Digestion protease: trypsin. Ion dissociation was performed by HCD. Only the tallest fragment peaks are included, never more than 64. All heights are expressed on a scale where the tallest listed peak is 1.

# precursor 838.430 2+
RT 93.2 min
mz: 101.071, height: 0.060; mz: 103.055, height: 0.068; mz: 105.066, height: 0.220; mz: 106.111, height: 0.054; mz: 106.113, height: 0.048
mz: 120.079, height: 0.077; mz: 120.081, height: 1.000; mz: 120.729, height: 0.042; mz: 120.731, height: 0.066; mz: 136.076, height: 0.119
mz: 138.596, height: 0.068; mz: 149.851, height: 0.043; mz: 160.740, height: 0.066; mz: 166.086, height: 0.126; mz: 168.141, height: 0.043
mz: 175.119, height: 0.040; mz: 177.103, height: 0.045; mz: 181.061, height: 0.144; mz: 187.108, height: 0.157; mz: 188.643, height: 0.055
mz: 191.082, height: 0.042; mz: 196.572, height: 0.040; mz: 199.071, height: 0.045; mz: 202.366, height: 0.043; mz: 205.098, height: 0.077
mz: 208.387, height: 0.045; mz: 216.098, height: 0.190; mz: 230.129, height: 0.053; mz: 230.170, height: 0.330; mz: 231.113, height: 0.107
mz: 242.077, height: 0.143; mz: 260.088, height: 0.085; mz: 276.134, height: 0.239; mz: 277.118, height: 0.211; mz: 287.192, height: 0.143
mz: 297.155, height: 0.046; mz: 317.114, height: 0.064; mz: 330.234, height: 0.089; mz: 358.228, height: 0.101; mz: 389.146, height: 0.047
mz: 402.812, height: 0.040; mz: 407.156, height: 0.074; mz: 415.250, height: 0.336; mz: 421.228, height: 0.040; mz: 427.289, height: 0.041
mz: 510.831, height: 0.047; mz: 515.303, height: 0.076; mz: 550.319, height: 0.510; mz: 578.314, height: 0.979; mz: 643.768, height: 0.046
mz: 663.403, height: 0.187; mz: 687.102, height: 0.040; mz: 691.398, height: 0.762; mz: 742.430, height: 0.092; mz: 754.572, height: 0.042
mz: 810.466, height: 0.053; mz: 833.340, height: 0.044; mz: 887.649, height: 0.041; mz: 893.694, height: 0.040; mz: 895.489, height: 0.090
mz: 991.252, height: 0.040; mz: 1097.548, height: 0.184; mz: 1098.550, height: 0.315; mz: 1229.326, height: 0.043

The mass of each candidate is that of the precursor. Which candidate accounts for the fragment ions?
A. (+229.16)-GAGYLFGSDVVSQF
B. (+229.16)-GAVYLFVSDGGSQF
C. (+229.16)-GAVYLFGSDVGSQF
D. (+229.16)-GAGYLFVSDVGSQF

Option: A; peptide: (+229.16)-GAGYLFGSDVVSQF. Matched b and y ions per candidate: 9 for A, 3 for B, 3 for C and 7 for D.

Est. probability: 99%
Ion assignments: 101.07 (imm(Q)), 120.08 (imm(F)), 136.08 (imm(Y)), 166.09 (y1), 177.10 (FG-28 internal), 187.11 (VS internal), 205.10 (FG internal), 216.10 (SQ internal), 230.17 (whole tag), 242.08 (GSD-18 internal), 260.09 (GSD internal), 276.13 (y2-18), 277.12 (y2-17), 287.19 (b1), 330.23 (a2), 358.23 (b2), 407.16 (FGSD internal), 415.25 (b3), 550.32 (a4), 578.31 (b4), 663.40 (a5), 691.40 (b5), 895.49 (b7), 1097.55 (b9), 1098.55 (y10)